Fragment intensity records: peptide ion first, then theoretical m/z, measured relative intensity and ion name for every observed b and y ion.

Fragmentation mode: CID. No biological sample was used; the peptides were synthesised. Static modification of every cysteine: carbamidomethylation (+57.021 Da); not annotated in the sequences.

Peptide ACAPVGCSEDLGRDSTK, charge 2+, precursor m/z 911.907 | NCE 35
303.112 2 <b3>
335.193 8 <y3>
400.165 2 <b4>
446.230 1 <y8 2+>
450.219 3 <y4>
499.233 5 <b5>
554.267 1 <y10 2+>
556.255 2 <b6>
606.321 2 <y5>
634.283 1 <y11 2+>
663.342 26 <y6>
712.328 3 <y13 2+>
716.285 6 <b7>
760.854 100 <y14 2+>
776.426 73 <y7>
788.330 2 <b15 2+>
796.373 58 <y15 2+>
803.317 2 <b8>
838.854 3 <b16 2+>
876.388 6 <y16 2+>
891.453 13 <y8>
932.360 3 <b9>
1020.496 5 <y9>
1047.387 26 <b10>
1107.528 15 <y10>
1160.471 4 <b11>
1217.493 1 <b12>
1267.558 7 <y11>
1324.580 30 <y12>
1373.594 4 <b13>
1423.648 4 <y13>
1488.621 16 <b14>
1520.701 20 <y14>
1575.653 3 <b15>
1591.738 4 <y15>
1676.700 2 <b16>
1751.769 1 <y16>

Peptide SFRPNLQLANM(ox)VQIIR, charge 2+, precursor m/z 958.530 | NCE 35
288.203 5 <y2>
391.209 79 <b3>
401.287 13 <y3>
488.262 21 <b4>
514.288 14 <b9 2+>
529.346 25 <y4>
537.310 8 <y9 2+>
571.309 12 <b10 2+>
601.340 12 <y10 2+>
602.305 27 <b5>
628.414 35 <y5>
694.361 27 <b12 2+>
714.903 21 <y12 2+>
715.389 34 <b6>
758.390 27 <b13 2+>
763.430 40 <y13 2+>
775.449 44 <y6>
814.932 44 <b14 2+>
841.480 56 <y14 2+>
843.447 68 <b7>
871.475 37 <b15 2+>
889.492 51 <y7>
960.530 4 <y8>
1027.568 41 <b9>
1073.614 41 <y9>
1141.611 30 <b10>
1201.672 35 <y10>
1288.647 22 <b11>
1314.756 20 <y11>
1387.715 17 <b12>
1428.799 5 <y12>
1515.774 18 <b13>
1525.852 100 <y13>
1628.858 8 <b14>
1741.942 57 <b15>

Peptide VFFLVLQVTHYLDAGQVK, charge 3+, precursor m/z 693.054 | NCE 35
216.134 1 <y4 2+>
246.181 1 <y2>
247.144 6 <b2>
309.166 1 <y6 2+>
365.708 1 <y7 2+>
374.240 1 <y3>
394.213 6 <b3>
431.261 6 <y4>
447.240 1 <y8 2+>
502.298 8 <y5>
507.297 7 <b4>
515.769 42 <y9 2+>
566.293 9 <y10 2+>
606.365 9 <b5>
615.828 8 <y11 2+>
617.325 27 <y6>
674.377 7 <b11 2+>
679.857 10 <y12 2+>
719.449 6 <b6>
730.409 9 <y7>
730.919 9 <b12 2+>
736.399 20 <y13 2+>
785.933 38 <y14 2+>
788.432 4 <b13 2+>
823.951 6 <b14 2+>
842.475 26 <y15 2+>
847.508 3 <b7>
852.461 2 <b15 2+>
893.473 5 <y8>
916.009 100 <y16 2+>
916.491 100 <b16 2+>
946.576 3 <b8>
966.025 5 <b17 2+>
1030.532 2 <y9>
1047.624 14 <b9>
1131.579 1 <y10>
1184.683 3 <b10>
1230.648 1 <y11>
1347.746 5 <b11>
1358.706 1 <y12>
1460.830 1 <b12>
1471.790 1 <y13>

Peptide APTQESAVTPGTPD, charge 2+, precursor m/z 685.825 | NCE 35
231.098 21 <y2>
270.145 1 <b3>
332.145 1 <y3>
389.167 1 <y4>
398.203 1 <b4>
486.219 100 <y5>
527.246 3 <b5>
587.267 97 <y6>
614.278 3 <b6>
686.336 1 <y7>
757.373 1 <y8>
784.384 99 <b8>
844.405 2 <y9>
885.431 97 <b9>
973.447 1 <y10>
982.484 1 <b10>
1039.505 1 <b11>
1101.506 1 <y11>
1140.553 54 <b12>
1237.606 1 <b13>

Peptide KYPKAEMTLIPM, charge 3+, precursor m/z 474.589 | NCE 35
150.058 1 <y1>
195.113 1 <b3 2+>
247.111 26 <y2>
259.160 1 <b4 2+>
292.166 1 <b2>
294.679 1 <b5 2+>
359.200 1 <b6 2+>
360.195 1 <y3>
389.218 1 <b3>
475.244 1 <b8 2+>
517.275 1 <y9 2+>
517.313 1 <b4>
531.786 1 <b9 2+>
565.801 1 <y10 2+>
588.350 100 <b5>
636.855 2 <b11 2+>
647.333 1 <y11 2+>
705.367 1 <y6>
717.393 1 <b6>
834.410 1 <y7>
848.433 1 <b7>
905.447 1 <y8>
949.481 1 <b8>
1062.565 1 <b9>

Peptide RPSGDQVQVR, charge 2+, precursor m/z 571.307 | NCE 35
175.119 13 <y1>
254.161 4 <b2>
257.124 5 <b5 2+>
274.187 5 <y2>
315.190 1 <y5 2+>
321.154 2 <b6 2+>
341.193 1 <b3>
370.688 8 <b7 2+>
398.215 6 <b4>
401.214 1 <y7 2+>
402.246 4 <y3>
484.251 9 <b9 2+>
493.257 16 <y9 2+>
501.314 7 <y4>
513.242 98 <b5>
629.373 100 <y5>
641.300 12 <b6>
740.369 15 <b7>
744.400 7 <y6>
801.421 6 <y7>
868.427 23 <b8>
888.453 11 <y8>
967.496 28 <b9>
985.506 37 <y9>